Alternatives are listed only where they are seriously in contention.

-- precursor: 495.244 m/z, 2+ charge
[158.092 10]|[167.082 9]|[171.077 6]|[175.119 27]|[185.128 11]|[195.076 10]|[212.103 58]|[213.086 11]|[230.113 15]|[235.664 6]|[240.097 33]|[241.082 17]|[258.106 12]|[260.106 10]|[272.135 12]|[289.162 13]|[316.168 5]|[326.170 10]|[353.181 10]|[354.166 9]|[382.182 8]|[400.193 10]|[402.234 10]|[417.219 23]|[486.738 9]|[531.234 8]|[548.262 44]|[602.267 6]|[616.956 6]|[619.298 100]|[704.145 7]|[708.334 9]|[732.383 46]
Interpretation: QEIAMQNR [99%]
Chemical formula: C39H68N14O14S
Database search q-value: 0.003
Protein: Methylcrotonoyl-CoA carboxylase beta chain, mitochondrial (MCCC2, Q9HCC0)
Location: 157-164
Species: Homo sapiens
Precursor neutral mass: 988.473 Da
Peak labels:
ion	m/z
y1-NH3	158.09
y1	175.12
IA internal	185.13
a2	230.11
b2-H2O	240.10
b2-NH3	241.08
b2	258.11
MQ internal	260.11
y2-NH3	272.14
y2	289.16
IAM internal	316.17
b3-H2O	353.18
b3-NH3	354.17
y3-NH3	400.19
y3	417.22
y4-NH3	531.23
y4	548.26
y5-NH3	602.27
y5	619.30
y6	732.38

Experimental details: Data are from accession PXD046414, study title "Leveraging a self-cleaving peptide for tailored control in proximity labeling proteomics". The sample under study is from Homo sapiens. Experimental condition: material: cells; extract: streptavidin pull-down of biotinylated proteins. The proteins were cleaved with trypsin. The data come from Q Exactive HF. Multiply charged fragments may be listed at their singly charged m/z, since the data were charge-deconvoluted.